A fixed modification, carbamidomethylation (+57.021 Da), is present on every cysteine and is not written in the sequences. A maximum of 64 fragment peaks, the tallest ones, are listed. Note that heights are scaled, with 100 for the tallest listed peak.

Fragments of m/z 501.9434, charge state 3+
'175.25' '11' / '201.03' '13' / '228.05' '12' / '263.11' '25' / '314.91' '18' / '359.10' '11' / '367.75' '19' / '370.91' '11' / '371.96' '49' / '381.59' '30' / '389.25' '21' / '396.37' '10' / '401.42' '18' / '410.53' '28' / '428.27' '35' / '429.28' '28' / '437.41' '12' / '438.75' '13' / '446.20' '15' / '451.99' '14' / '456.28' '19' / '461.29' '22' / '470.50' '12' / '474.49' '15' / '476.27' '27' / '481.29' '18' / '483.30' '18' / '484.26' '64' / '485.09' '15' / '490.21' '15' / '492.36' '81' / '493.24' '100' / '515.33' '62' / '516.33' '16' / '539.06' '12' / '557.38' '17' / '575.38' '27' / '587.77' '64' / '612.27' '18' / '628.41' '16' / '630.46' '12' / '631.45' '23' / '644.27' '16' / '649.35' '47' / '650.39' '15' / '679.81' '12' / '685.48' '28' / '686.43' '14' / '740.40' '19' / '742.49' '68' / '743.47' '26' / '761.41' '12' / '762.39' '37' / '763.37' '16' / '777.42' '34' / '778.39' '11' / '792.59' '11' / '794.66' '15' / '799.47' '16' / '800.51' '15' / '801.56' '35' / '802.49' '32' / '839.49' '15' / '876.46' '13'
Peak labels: 742.49 -> y8, 587.77 -> b11^2, 515.33 -> y5, 371.96 -> y8^2, 649.35 -> b5, 762.39 -> b6, 428.27 -> y4, 381.59 -> b6^2, 685.48 -> y7, 743.47 -> y8 isotope, 314.91 -> y6^2, 763.37 -> b6 isotope, 628.41 -> y6, 516.33 -> y5 isotope, 650.39 -> b5 isotope, 686.43 -> y7 isotope, 438.75 -> b8^2, 876.46 -> b8, 539.06 -> b10^2
Candidates: {"ERYEAIGGISPLAK": 0.99}
Molecular formula: C67H110N18O21
Theoretical neutral mass: 1502.8093 Da
Matched intensity: 37%
Backbone bonds with an ion: 7 of 13
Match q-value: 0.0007
Source protein: Coproporphyrin III ferrochelatase (cpfC, A0A7W0BZU6)
Protein positions: 45-58
Neutral mass: 1502.808 Da
Order taken from the database: E1-A5, L12-K14

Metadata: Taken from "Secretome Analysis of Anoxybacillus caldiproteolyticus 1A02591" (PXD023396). The sample comes from Thermaerobacillus caldiproteolyticus. Conditions of this sample: strain: 1A02591; material: culture supernatant (secretome); medium: casein medium (0.3% casein, 0.2% yeast extract, artificial seawater, pH 7.5); time: 12 h growth at 55°C; extract: TCA/acetone precipitated proteins, trypsin digest; genome: JAEILW000000000. Peptides were generated by digestion with trypsin. Instrument: LTQ Orbitrap Elite; fragmentation: CID. Low-resolution MS/MS; allow 0.5 m/z on fragment masses.